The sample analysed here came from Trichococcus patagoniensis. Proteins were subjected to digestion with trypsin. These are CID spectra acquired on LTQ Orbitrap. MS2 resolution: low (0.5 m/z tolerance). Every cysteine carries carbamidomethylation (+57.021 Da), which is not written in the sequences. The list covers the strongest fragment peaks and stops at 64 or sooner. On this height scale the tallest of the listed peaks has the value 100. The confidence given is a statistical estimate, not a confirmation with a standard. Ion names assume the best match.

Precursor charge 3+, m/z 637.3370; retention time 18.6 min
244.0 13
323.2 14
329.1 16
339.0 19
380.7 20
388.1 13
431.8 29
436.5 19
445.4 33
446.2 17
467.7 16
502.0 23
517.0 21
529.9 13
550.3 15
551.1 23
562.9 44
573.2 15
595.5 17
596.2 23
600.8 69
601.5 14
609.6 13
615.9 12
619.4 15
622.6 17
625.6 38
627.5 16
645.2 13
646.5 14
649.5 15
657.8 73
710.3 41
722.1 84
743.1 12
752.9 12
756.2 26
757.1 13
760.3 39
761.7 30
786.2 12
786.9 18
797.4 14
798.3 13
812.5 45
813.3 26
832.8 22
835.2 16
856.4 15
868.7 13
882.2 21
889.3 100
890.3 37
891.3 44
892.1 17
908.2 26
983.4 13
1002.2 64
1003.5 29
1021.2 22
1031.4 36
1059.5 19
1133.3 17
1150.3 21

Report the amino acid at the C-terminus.
Lysine, written K.

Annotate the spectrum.
- 889.3: y8
- 722.1: y13^2
- 657.8: y12^2
- 600.8: y11^2
- 1002.2: y9
- 562.9: y15^3
- 710.3: b6
- 760.3: y7
- 890.3: y8 13C
- 445.4: y8^2
- 761.7: b13^2
- 908.2: b8
- 502.0: y9^2 or b9-H2O^2
- 596.2: b5
- 1150.3: b10
- 882.2: b16^2
- 517.0: y5
- 380.7: y7^2
- 339.0: b3
- 323.2: y6^2
- 797.4: b14^2
- 645.2: y6
- 388.1: y4
- 786.2: y14^2
- 752.9: b13-H2O^2

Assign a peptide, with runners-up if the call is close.
(pyro)-QINEKNPTLEDKEAVAK, 0.99

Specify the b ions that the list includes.
b3, b5, b6, b8, b10, b13, b14 and b16.

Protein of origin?
Arginine--tRNA ligase (argS, A0A2T5IM40), residues 396 to 412.